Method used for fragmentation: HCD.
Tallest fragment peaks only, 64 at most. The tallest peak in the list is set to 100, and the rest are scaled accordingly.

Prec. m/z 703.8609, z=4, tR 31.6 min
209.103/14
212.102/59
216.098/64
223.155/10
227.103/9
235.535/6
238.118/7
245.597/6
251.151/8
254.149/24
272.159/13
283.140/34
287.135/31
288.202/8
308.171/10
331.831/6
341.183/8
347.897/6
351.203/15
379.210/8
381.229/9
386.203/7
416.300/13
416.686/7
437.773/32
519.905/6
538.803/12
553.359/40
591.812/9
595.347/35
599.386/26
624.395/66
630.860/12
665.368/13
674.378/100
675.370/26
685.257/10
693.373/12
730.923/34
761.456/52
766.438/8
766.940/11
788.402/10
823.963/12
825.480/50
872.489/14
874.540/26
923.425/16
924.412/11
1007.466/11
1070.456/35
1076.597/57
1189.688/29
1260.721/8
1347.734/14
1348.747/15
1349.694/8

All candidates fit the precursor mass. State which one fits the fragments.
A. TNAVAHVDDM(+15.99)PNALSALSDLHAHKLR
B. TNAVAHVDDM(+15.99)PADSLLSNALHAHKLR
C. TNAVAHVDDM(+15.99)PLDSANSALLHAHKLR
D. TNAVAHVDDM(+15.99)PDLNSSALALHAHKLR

A
Matched b and y ions: 23 for A, 14 for B, 14 for C and 14 for D.

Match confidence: almost certain
Annotation:
| m/z | ion |
|---|---|
| 209.103 | internal-AH |
| 212.102 | internal-PN |
| 216.098 | b2 |
| 223.155 | internal-LH-CO |
| 251.151 | internal-LH |
| 254.149 | internal-ALS-H2O |
| 272.159 | internal-ALS |
| 283.140 | internal-PNA |
| 287.135 | b3 |
| 288.202 | y2 |
| 308.171 | internal-VAH |
| 379.210 | internal-AVAH |
| 381.229 | y6 2+ |
| 386.203 | b4 |
| 416.300 | y3 |
| 437.773 | y7 2+ |
| 538.803 | y9 2+ |
| 553.359 | y4 |
| 595.347 | y10 2+ |
| 624.395 | y5 |
| 630.860 | y11 2+ |
| 665.368 | y12-H2O 2+ |
| 674.378 | y12 2+ |
| 693.373 | b7 |
| 730.923 | y13 2+ |
| 761.456 | y6 |
| 766.438 | y14 2+ |
| 766.940 | y14 2+ iso1 |
| 874.540 | y7 |
| 923.425 | b9 |
| 1070.456 | b10 |
| 1076.597 | y9 |
| 1189.688 | y10 |
| 1260.721 | y11 |